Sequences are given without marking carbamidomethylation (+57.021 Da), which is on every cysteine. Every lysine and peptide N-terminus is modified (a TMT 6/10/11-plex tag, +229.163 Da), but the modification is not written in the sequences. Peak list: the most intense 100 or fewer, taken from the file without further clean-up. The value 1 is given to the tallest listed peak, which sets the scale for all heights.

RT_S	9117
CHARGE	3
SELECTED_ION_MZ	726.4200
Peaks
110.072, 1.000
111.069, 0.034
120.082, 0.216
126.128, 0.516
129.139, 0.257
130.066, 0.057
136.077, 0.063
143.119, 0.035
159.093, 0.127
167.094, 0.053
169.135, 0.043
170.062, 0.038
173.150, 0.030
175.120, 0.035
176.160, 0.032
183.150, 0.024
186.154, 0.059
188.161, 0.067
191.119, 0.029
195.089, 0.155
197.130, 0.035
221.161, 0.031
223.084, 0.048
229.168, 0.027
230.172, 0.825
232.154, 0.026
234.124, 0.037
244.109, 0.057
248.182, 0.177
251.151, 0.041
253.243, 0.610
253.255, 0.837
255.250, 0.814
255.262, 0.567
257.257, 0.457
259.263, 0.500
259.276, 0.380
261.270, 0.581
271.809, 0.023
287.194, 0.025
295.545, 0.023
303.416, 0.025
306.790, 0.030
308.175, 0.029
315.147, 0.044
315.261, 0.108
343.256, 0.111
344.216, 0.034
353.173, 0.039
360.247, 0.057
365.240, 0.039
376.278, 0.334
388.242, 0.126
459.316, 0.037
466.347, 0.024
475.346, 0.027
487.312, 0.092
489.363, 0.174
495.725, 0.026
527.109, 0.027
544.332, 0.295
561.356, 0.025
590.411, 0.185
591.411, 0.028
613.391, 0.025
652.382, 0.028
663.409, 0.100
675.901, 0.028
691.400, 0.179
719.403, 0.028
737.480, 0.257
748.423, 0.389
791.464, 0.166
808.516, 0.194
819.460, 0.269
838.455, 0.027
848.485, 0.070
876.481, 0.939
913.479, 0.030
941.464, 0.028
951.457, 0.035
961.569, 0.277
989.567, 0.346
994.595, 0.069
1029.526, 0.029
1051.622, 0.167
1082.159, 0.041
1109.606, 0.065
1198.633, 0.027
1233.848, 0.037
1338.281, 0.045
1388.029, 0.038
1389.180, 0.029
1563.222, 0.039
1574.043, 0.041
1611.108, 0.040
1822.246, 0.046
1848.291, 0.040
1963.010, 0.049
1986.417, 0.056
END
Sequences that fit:
1) GTVGFGAGLHGWAFTLK: near certain, 99%
Modifications: only the fixed ones | Chemical formula: C98[13C]8H159N23[15N]2O24 | Precursor error: +8.4 ppm | Matched intensity: 51% | Bond coverage: 16 of 16 | Protein: Elongation factor 2 (MGAL_10B026869, A0A8B6EYD8) | Location: 212-228 | Precursor neutral mass: 2176.238 Da
Marked peaks: 110.072 [immonium H], 120.082 [immonium F], 126.128 [tag reporter], 129.139 [tag reporter], 159.093 [immonium W], 230.172 [cleaved tag], 287.194 [b1], 308.175 [int(GLH)], 315.147 [int(GWA)], 360.247 [a2], 376.278 [y1], 388.242 [b2], 459.316 [a3], 487.312 [b3], 489.363 [y2], 544.332 [b4], 590.411 [y3], 591.411 [y3 iso1], 663.409 [a5], 691.400 [b5], 737.480 [y4], 748.423 [b6], 791.464 [a7], 808.516 [y5], 819.460 [b7], 848.485 [a8], 876.481 [b8], 961.569 [a9], 989.567 [b9], 994.595 [y6], 1051.622 [y7]

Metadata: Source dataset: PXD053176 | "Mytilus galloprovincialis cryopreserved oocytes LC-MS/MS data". The sample was obtained from Mytilus galloprovincialis. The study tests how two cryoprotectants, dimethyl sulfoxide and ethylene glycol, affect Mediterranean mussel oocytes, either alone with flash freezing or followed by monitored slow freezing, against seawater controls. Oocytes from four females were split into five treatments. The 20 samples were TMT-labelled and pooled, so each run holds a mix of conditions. Sample details: material: oocytes; multiplexed conditions: seawater control, DMSO 1.5 M, ethylene glycol 1.5 M, each cryoprotectant with flash freezing or monitored slow freezing; fraction: 8. The peptides result from digestion with trypsin. The data come from LTQ Orbitrap Elite.